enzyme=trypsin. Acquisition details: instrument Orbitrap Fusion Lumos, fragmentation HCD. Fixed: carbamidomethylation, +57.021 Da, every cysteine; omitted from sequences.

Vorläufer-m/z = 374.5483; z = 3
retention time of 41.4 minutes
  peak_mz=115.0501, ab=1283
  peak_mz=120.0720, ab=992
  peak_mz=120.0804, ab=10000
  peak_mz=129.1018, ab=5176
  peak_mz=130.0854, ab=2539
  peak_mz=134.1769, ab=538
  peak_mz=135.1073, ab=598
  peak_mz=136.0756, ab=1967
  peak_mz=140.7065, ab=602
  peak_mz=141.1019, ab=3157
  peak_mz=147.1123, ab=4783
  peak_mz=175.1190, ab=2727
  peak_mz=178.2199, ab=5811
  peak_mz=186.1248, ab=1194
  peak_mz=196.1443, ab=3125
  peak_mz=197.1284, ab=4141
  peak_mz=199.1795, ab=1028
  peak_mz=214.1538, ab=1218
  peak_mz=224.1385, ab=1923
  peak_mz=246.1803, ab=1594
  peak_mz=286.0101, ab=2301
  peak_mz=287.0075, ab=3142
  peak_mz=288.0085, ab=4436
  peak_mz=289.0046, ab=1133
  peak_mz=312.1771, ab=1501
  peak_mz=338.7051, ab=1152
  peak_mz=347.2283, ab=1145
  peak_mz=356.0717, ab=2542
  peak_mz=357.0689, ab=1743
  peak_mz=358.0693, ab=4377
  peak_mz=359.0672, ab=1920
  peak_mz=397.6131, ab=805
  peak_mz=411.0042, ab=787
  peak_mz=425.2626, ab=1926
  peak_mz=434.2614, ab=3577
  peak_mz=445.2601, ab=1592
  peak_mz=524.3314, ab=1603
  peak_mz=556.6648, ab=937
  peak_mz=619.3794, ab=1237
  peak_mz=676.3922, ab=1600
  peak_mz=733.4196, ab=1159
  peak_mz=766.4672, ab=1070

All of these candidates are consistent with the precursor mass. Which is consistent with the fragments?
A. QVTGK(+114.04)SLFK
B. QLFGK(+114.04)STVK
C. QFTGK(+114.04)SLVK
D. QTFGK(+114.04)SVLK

Answer: B
Matched b and y ions by option: 1 for A, 7 for B, 2 for C and 1 for D.

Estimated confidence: very strong
Marked peaks: 120.0804 (immonium F), 129.1018 (y_1-H2O+), 130.0854 (y_1-NH3+), 147.1123 (y_1+), 214.1538 (a_2+), 224.1385 (b_2-H2O+), 246.1803 (y_2+), 338.7051 (y_5++), 347.2283 (y_3+), 434.2614 (y_4+), 676.3922 (y_5+), 733.4196 (y_6+)